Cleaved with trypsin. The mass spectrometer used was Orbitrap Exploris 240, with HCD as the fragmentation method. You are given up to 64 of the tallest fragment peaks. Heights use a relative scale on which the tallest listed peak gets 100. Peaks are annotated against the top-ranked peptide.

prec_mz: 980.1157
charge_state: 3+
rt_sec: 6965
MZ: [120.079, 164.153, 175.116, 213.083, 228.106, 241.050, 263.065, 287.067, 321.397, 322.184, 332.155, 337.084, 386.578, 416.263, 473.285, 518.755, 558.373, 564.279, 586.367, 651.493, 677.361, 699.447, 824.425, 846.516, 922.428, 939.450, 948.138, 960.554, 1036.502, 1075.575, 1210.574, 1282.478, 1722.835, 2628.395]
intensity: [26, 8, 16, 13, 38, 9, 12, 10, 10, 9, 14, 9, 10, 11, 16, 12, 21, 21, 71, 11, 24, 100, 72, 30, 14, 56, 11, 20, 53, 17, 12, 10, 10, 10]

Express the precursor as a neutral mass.
Subtract 1.00728 from the m/z and multiply the result by 3: 2937.325 Da.

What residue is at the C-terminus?
Arginine (R).

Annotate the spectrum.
{"y1+": 175.116, "y2+": 322.184, "y4+": 564.279, "y5+": 677.361, "y6+": 824.425, "y7+": 939.450, "y8+": 1036.502, "y8++": 518.755, "y10+": 1210.574, "b2+": 416.263, "b3+": 473.285, "b4+": 586.367, "b5+": 699.447, "b6+": 846.516, "b7+": 960.554, "b8+": 1075.575, "y7-NH3+": 922.428, "a4+": 558.373, "int(PN[+0.9840])": 213.083, "int(M[+15.9949]D)": 263.065, "Imm-F": 120.079}

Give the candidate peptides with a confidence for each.
[+229.1629]-VSGILFNDEM[+15.9949]DDFSSPN[+0.9840]FINQFR (99%)

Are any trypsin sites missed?
No.

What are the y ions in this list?
y1, y2, y4, y5, y6, y7, y8 and y10.

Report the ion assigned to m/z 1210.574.
Ion y10+ is the peak at m/z 1210.574: the last 10 residues (SSPNFINQFR), charge 1+.